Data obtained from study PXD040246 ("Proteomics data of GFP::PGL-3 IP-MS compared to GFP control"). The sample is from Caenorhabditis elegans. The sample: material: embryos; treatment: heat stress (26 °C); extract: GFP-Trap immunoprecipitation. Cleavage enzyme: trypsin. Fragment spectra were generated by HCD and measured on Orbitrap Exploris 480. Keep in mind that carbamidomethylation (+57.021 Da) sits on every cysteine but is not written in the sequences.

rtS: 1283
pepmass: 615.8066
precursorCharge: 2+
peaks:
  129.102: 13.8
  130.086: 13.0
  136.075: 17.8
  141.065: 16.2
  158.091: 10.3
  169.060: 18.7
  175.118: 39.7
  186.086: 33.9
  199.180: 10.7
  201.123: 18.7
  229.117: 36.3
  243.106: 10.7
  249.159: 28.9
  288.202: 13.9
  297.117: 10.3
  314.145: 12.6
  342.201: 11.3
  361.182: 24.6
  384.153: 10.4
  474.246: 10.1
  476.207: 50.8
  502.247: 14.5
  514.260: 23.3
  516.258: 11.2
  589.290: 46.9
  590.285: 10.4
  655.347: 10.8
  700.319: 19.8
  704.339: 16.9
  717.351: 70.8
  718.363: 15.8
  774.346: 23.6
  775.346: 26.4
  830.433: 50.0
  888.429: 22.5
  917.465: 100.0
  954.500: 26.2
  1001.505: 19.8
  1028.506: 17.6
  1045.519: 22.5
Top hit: ANQSLQIDADR, 0.99
Modified residues: none; Calculated mass: 1229.6000 Da; Precursor error: -1.1 ppm; From protein: EEA1 (eea-1, G5ED80); Residues: 1127-1137; Precursor neutral mass: 1229.599 Da; Stretches of unproven order: A1-N2, A9-D10
Peak labels: 175.118 (y1) | 361.182 (y3) | 476.207 (y4) | 589.290 (y5) | 717.351 (y6) | 830.433 (y7) | 917.465 (y8) | 1045.519 (y9) | 186.086 (b2) | 314.145 (b3) | 514.260 (b5) | 700.319 (y6-17) | 169.060 (b2-17) | 297.117 (b3-17) | 384.153 (b4-17) | 158.091 (a2) | 201.123 (internal SL) | 229.117 (internal ID) | 243.106 (internal NQ)